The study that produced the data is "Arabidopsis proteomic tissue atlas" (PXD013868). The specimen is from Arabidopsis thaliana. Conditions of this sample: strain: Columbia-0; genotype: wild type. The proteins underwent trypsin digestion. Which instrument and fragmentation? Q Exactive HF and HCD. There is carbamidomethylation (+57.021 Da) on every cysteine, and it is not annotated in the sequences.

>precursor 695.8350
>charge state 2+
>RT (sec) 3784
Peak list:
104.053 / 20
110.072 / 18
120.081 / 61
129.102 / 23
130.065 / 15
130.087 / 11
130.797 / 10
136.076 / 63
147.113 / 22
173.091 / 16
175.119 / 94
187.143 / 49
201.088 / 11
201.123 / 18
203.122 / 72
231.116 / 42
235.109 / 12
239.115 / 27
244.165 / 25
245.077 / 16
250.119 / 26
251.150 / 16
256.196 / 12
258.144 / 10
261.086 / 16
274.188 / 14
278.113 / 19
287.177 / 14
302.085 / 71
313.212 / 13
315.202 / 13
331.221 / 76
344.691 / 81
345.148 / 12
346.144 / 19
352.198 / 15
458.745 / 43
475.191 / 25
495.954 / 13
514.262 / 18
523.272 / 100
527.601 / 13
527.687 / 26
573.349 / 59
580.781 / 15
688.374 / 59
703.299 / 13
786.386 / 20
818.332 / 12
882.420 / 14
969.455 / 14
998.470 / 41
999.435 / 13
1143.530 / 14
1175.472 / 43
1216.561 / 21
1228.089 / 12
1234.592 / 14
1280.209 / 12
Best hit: MVDELDDLERR (99%)
Modified residues: none | Molecular formula: C56H95N17O22S | Theoretical neutral mass: 1389.6558 Da | Precursor mass error: -0.3 ppm | Matched intensity: 50% | Bonds covered: 7 of 10 | Measured neutral mass: 1389.655 Da
Peak annotations: y(8)^2 at 523.27, y(1) at 175.12, y(5)^2 at 344.69, y(2) at 331.22, a(2) at 203.12, y(5) at 688.37, y(4) at 573.35, y(7)^2 at 458.75, b(2) at 231.12, b(4) at 475.19, b(10) at 1216.56, y(6)-NH3 at 786.39, immonium M at 104.05, b(3) at 346.14, y(8)-H2O^2 at 514.26, int. DE at 245.08, y(9)^2 at 580.78, y(9)-NH3 at 1143.53, b(6) at 703.30, y(2)-H2O at 313.21, b(7) at 818.33